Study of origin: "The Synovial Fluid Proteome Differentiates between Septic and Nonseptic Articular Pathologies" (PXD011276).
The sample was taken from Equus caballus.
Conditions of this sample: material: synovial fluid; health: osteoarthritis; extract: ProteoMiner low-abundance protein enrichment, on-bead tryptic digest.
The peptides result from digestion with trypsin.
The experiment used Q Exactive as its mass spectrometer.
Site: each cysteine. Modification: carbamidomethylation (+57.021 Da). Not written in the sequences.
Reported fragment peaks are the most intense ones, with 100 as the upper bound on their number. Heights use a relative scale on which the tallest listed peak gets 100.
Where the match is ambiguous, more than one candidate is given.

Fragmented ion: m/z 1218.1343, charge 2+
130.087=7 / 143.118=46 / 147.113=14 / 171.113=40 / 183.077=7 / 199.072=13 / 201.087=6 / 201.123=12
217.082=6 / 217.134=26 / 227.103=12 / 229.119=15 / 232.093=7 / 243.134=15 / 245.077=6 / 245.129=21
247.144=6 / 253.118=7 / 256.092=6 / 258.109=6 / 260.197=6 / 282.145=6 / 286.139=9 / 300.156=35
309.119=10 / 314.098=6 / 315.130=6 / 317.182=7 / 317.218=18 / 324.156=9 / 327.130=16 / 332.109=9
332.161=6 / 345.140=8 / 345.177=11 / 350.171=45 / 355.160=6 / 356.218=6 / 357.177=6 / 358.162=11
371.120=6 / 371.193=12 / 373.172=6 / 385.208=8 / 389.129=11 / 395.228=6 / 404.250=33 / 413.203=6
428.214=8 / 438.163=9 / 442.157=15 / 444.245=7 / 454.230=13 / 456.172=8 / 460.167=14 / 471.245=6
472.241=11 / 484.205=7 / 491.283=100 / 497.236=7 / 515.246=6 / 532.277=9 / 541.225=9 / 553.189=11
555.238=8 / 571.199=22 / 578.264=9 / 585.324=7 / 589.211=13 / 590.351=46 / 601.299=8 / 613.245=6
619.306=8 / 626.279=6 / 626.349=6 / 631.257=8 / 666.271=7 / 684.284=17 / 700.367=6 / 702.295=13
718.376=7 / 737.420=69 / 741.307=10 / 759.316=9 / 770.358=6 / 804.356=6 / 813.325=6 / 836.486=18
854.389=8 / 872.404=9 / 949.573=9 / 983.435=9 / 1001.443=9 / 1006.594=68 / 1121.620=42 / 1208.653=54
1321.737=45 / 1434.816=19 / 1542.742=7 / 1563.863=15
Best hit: GIEAGSEDLEILSN[Deamidated]GLVFVSSGLK (99%)
PTMs: deamidation on N14 | Molecular formula: C107H175N25O39 | Error: +2.5 ppm | Backbone bonds with an ion: 21 of 23 | Precursor neutral mass: 2434.254 Da
Assignments:
ion	m/z
y(5)	491.283
y(7)	737.420
y(10)	1006.594
y(12)	1208.653
a(2)	143.118
y(6)	590.351
y(13)	1321.737
y(11)	1121.620
b(2)	171.113
b(3)	300.156
y(4)	404.250
y(14)	1434.816
y(8)	836.486
y(3)	317.218
y(15)	1563.863
int(DL)	229.119
int(IE)	243.134
y(1)	147.113
int(SE-H2O)	199.072
b(4)	371.193
int(LS)	201.123
int(EDL)	358.162
int(GSED)	389.129
int(SSGL)	345.177
b(8)-H2O	741.307
int(SED)	332.109
b(10)-H2O	983.435
b(8)	759.316
int(N[Deamidated]GL)	286.139
y(9)	949.573
b(9)	872.404
b(10)	1001.443
b(9)-H2O	854.389
int(N[Deamidated]GLV)	385.208
int(EAGS)	345.140
b(5)	428.214
y(1)-NH3	130.087
int(EA-H2O)	183.077
int(SSG)	232.093
b(6)-H2O	497.236
y(2)	260.197
int(EAG)	258.109
int(LEI)	356.218
int(SE)	217.082
int(LSN[Deamidated]G)	373.172
int(VF)	247.144
b(6)	515.246
b(7)-H2O	626.279
int(EA)	201.087
int(DLEI)	471.245
int(ED)	245.077
int(SED-H2O)	314.098
b(3)-H2O	282.145